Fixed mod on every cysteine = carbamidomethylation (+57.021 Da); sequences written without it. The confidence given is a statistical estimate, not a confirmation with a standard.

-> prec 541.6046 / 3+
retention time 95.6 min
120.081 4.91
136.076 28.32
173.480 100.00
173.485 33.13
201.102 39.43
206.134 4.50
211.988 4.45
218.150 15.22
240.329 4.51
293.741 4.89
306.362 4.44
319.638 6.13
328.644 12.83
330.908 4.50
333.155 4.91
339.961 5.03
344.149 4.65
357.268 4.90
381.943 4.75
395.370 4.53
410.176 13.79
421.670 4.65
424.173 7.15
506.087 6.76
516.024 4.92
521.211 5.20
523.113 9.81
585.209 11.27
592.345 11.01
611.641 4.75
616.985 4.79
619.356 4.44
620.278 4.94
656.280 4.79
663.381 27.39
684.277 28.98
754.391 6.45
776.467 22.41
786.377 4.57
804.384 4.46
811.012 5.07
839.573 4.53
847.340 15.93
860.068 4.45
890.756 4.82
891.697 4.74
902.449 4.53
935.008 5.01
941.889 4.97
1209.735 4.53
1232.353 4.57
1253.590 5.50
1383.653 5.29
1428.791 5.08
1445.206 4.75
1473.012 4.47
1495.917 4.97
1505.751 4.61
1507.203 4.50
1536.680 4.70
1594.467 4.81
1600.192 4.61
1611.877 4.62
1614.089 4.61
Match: N[Deamidated]GGAHM[Oxidation]VYLANFLAK
Confidence in the match: 98%
Close rivals: -
Modified residues: deamidation on N1 and oxidation on M6 | Theoretical neutral mass: 1621.7923 Da | Error: -0.2 ppm | Share of listed intensity explained: 35% | Bonds covered: 7 of 14 | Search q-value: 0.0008 | Protein: glutathione transferase (CHLRE_17g742300v5, A0A2K3CRU8) | Residues: 133-147 | Species: Chlamydomonas reinhardtii | Measured neutral mass: 1621.792 Da
Labelled peaks: 120.08 F immonium, 136.08 Y immonium, 218.15 y2, 333.16 internal ANF, 410.18 internal M[Oxidation]VY, 424.17 b8++, 521.21 b6-CH4SO, 585.21 b6, 592.35 y5, 620.28 b7-CH4SO, 656.28 a7, 663.38 y6, 684.28 b7, 754.39 y14++, 776.47 y7, 847.34 b8

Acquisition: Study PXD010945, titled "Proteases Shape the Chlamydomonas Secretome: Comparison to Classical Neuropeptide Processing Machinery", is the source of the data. The specimen is from Chlamydomonas reinhardtii. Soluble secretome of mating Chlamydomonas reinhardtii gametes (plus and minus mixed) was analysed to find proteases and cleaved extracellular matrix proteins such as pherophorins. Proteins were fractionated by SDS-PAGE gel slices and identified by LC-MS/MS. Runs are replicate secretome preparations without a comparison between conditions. Sample conditions: material: soluble secretome of mating gametes; extract: SDS-PAGE gel slice, tryptic digest. The proteins underwent trypsin digestion. The mass spectrometer used was Orbitrap Fusion, with HCD as the fragmentation method.